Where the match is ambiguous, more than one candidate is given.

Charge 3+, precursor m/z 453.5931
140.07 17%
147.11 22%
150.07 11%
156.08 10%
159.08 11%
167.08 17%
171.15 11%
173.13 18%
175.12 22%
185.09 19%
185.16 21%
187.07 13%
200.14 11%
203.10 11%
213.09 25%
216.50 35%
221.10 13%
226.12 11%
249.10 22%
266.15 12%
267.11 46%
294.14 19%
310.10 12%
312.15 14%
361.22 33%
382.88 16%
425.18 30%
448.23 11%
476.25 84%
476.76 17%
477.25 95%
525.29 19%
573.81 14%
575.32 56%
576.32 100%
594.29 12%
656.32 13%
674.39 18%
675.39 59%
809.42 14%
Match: VLPPPPADKPAEK - good, 90%
Monoisotopic mass: 1357.7606 Da
Intensity explained: 11%
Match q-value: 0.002
Protein match: PDZ domain-containing protein 8 (PDZD8, E1BPC2)
Organism: Bos taurus
Stretches of unproven order: V1-L2, P5-E12
Annotated peaks:
147.11 → y1
185.16 → a2
382.88 → y11^3
476.76 → y9^2
525.29 → y10^2
573.81 → y11^2

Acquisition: Origin (species): Bos taurus. Experimental condition: material: testes parenchyma. The sample was digested using trypsin. Instrument used: Q Exactive. Fragmentation used: HCD.